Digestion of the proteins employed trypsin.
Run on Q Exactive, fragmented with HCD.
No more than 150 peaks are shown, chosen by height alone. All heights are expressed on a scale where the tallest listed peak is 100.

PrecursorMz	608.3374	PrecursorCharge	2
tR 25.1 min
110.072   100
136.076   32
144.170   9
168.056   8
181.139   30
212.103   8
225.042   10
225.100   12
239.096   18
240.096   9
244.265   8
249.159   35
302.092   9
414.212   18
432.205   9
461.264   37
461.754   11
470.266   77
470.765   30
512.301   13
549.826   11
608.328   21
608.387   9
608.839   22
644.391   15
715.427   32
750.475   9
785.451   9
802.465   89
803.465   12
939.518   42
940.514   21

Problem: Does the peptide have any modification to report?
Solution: Yes, report a heavy SILAC label on R10.

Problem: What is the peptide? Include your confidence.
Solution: YIHSANVLHR(+6.02) (firm, 99%)

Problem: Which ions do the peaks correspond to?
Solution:
imm. H: 110.07
imm. Y: 136.08
y1: 181.14
a2: 249.16
b3: 414.21
y8-NH3(2+): 461.75
y8(2+): 470.27
y8(2+) iso1: 470.77
y5: 644.39
y6: 715.43
y7: 802.47
y7 iso1: 803.47
y8: 939.52
y8 iso1: 940.51

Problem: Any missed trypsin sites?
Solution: Missed cleavages: none.

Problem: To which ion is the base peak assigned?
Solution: The m/z 110.072 peak is imm. H, meaning the immonium ion of histidine.

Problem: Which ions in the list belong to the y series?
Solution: y1, y5, y6, y7 and y8.

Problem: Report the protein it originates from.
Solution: Mitogen-activated protein kinase 1 (MAPK1, P28482), residues 139 to 148; it is shared, with other genes numbering 3.